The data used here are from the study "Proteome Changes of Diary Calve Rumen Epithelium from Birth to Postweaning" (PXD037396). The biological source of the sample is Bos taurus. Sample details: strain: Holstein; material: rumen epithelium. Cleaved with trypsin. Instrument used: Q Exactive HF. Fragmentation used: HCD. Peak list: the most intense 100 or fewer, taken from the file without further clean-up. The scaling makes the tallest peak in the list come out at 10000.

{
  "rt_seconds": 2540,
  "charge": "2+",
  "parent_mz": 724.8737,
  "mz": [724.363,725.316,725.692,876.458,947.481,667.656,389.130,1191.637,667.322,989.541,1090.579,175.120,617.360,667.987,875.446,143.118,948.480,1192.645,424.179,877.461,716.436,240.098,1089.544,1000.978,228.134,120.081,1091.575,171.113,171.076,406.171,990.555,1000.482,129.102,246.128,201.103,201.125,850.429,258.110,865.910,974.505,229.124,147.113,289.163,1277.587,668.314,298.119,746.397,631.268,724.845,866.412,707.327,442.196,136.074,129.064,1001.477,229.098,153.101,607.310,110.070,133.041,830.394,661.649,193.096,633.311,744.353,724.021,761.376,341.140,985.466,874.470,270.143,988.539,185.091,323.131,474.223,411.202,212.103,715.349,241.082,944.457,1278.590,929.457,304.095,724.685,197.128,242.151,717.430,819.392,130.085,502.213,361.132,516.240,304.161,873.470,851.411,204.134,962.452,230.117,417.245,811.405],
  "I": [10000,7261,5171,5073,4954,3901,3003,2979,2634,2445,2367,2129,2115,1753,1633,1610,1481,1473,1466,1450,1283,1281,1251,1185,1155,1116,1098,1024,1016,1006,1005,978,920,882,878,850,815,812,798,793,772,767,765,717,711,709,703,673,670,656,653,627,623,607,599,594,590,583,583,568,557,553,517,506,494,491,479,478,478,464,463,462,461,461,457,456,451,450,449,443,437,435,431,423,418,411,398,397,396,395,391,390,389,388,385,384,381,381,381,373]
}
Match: EQTTLC(cam)VSILER
Confidence: 99%
Modifications: carbamidomethylation on C6
Theoretical neutral mass: 1447.7341 Da
Error: -0.9 ppm
Bonds covered: 8 of 11
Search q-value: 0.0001
Protein: 26S proteasome non-ATPase regulatory subunit 5 (PSMD5, Q0P5A6)
Position in protein: 59-70
Species: Bos taurus
Neutral mass: 1447.733 Da
Fragment annotation:
- immonium C(cam), 133.041
- y1, 175.120
- b2-18, 240.098
- b2-17, 241.082
- b2, 258.110
- y2, 304.161
- y3, 417.245
- b4-18, 442.196
- y5, 617.360
- y7, 876.458
- y7 iso1, 877.461
- y8, 989.541
- y9, 1090.579
- y9 iso1, 1091.575
- y10, 1191.637
- y10 iso1, 1192.645